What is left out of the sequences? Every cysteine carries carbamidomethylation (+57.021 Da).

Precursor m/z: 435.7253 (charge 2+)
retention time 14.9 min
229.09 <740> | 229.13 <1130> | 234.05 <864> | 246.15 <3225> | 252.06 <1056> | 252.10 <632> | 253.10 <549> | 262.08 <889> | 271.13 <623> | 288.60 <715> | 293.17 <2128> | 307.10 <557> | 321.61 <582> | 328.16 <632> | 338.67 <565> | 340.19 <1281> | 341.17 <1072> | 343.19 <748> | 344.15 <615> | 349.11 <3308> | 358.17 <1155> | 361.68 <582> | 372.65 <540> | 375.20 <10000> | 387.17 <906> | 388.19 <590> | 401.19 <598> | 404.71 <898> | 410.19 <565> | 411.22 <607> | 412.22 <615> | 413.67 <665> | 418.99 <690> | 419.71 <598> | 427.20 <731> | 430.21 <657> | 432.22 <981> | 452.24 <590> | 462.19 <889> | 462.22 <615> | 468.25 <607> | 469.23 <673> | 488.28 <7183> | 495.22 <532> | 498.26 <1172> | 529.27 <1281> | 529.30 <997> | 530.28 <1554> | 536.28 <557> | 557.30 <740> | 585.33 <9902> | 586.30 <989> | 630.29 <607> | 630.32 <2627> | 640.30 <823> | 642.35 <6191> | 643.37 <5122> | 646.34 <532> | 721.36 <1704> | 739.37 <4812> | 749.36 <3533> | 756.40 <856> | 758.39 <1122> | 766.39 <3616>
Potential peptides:
- NNGPIEAR, 99%
Modifications: none
Precursor mass error: +0.6 ppm
Order taken from the database: A7-R8
Fragment ions:
| m/z | ion |
|---|---|
| 246.15 | y2 |
| 375.20 | y3 |
| 488.28 | y4 |
| 585.33 | y5 |
| 293.17 | y5^2+ |
| 642.35 | y6 |
| 756.40 | y7 |
| 229.09 | b2 |
| 229.13 | y2-NH3 |
| 358.17 | y3-NH3 |
| 739.37 | y7-NH3 |
| 427.20 | prec-NH3^2+ |
| 340.19 | PIE internal |
| 411.22 | PIEA internal |

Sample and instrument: Source organism: Caulobacter vibrioides NA1000. The sample: strain: NA1000; material: whole cells. Protease for the digest: trypsin. Instrument for these spectra: timsTOF Pro.